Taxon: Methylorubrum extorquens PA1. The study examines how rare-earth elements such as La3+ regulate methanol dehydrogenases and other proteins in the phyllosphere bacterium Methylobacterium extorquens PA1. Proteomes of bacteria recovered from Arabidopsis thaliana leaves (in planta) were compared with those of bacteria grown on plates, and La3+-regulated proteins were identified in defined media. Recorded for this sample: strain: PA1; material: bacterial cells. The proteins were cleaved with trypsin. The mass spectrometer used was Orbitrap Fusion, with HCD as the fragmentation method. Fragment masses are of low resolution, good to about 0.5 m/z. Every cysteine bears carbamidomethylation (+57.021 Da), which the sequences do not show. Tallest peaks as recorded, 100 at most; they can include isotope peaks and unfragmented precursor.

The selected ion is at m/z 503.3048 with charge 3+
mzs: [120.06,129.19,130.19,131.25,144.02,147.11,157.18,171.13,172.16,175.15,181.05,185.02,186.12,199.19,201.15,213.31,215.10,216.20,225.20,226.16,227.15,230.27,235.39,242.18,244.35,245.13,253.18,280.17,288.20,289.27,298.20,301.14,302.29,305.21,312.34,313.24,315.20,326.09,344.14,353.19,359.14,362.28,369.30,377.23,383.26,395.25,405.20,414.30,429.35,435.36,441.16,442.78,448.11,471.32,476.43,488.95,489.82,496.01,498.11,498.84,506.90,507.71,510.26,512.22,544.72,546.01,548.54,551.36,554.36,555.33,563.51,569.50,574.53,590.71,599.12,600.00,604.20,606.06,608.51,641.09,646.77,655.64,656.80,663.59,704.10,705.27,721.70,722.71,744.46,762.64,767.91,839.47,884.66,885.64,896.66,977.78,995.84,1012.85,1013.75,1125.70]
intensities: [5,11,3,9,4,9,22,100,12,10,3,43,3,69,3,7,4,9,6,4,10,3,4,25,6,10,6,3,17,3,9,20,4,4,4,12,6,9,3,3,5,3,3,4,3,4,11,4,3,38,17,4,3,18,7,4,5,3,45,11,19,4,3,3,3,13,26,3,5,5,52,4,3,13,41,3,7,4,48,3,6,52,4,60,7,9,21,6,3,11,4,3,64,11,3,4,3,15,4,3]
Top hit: VVIALQYIHGIGPK
Confidence: 99%
Modified residues: none; Chemical formula: C72H118N18O17; Monoisotopic mass: 1506.8922 Da; Error: +0.2 ppm; Taxon: Methylorubrum extorquens; Measured neutral mass: 1506.893 Da
Ions assigned:
171.13	a2
199.19	b2
884.66	y8
563.51	y10++
655.64	y12++
608.51	y6
599.12	y11++
721.70	y7
301.14	y3
506.90	y9++
471.32	y5
1012.85	y9
885.64	y8 isotope
129.19	y1-H2O
705.27	y13++
147.11	y1
244.35	y2
722.71	y7 isotope
312.34	b3
414.30	y4
1013.75	y9 isotope
383.26	b4
1125.70	y10